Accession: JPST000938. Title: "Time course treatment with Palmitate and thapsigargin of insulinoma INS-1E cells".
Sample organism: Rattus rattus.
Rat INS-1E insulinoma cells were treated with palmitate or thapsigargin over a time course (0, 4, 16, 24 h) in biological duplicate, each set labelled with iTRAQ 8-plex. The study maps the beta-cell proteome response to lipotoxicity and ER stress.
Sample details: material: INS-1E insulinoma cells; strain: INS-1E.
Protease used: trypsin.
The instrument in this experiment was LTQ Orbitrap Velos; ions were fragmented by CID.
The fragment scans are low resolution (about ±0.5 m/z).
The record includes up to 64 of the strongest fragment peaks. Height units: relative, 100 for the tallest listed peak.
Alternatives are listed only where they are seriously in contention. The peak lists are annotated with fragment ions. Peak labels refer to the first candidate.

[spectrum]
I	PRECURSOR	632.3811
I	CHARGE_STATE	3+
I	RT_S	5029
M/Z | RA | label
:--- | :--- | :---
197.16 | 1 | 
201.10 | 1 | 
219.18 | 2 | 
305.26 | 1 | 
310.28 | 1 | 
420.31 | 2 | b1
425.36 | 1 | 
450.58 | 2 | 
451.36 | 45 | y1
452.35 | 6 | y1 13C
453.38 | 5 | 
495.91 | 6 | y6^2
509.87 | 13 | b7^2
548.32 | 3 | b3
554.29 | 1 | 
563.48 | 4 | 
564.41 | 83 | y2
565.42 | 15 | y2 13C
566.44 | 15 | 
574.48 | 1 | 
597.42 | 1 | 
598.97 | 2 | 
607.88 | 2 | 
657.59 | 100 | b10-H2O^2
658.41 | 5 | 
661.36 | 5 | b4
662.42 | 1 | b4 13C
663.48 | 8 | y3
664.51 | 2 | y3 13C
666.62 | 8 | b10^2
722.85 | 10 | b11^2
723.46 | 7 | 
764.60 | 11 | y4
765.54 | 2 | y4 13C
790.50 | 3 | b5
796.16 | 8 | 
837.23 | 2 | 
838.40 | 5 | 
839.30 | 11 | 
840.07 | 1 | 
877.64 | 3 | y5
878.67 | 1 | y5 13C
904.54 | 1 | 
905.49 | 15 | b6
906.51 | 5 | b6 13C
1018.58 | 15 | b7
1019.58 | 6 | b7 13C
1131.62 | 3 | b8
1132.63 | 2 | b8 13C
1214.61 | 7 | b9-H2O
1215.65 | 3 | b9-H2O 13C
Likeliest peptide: (+304.21)-DGAIEDIITVLK(+304.21)
Estimated probability: 0.99
Modifications: an iTRAQ 8-plex tag on the N-terminus and an iTRAQ 8-plex tag on K12; Molecular formula: C71[13C]14H147N19[15N]2O26; Mass error: -1.2 ppm; Explained intensity: 82%; Cleavages seen: 10 of 11; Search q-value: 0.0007; Residues whose order the peaks leave open: G2-A3